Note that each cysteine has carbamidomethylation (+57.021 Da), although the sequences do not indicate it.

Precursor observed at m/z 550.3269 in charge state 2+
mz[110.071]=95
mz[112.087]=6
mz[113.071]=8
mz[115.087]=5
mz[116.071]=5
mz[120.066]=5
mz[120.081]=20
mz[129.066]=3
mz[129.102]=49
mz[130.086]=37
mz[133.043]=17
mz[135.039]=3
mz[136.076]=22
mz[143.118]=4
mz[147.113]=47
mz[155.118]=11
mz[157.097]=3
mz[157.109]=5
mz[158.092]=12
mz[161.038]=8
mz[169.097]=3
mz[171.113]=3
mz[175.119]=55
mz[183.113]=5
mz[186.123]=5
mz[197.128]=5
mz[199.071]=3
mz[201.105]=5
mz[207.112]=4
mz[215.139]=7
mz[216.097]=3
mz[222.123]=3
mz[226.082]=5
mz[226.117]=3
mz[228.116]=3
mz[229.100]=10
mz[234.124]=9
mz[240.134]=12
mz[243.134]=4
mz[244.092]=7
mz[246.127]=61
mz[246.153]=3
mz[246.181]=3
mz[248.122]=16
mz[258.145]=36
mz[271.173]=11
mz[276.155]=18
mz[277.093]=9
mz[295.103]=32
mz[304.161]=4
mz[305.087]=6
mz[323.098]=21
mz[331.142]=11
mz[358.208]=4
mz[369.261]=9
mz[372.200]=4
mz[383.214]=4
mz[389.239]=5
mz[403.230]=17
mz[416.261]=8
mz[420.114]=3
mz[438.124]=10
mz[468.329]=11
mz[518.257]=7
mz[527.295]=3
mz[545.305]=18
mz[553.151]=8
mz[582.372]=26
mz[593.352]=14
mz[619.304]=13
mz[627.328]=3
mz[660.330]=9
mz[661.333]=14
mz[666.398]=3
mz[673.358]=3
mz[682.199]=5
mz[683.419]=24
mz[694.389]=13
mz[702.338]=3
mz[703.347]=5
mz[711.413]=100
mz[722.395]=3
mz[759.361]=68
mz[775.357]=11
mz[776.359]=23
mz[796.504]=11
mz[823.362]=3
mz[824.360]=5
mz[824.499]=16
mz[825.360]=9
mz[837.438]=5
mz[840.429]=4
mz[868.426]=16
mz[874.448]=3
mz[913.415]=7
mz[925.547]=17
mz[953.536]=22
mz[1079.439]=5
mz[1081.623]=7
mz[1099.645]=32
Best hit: RVIVNEIEK
Confidence: 99%
Modifications: none
Chemical formula: C48H86N14O15
Calculated monoisotopic mass: 1098.6397 Da
Precursor error: -0.4 ppm
Share of listed intensity explained: 35%
Bonds covered: 6 of 8
Observed mass: 1098.639 Da
Order taken from the database: R1-I3
Identified fragments:
112.087: Imm-R-NH3
129.102: y1-H2O
130.086: y1-NH3
147.113: y1
258.145: y2-H2O
276.155: y2
369.261: b3
389.239: y3
468.329: b4
582.372: b5
683.419: a6
694.389: b6-NH3
711.413: b6
796.504: a7
824.499: b7
925.547: a8
953.536: b8
1099.645: parent

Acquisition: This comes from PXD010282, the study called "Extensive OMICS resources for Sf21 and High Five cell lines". Species in the dataset: Spodoptera frugiperda and Trichoplusia ni. Proteolytic enzyme: trypsin. Fragment peaks have been charge-reduced to 1+ wherever their charge could be determined.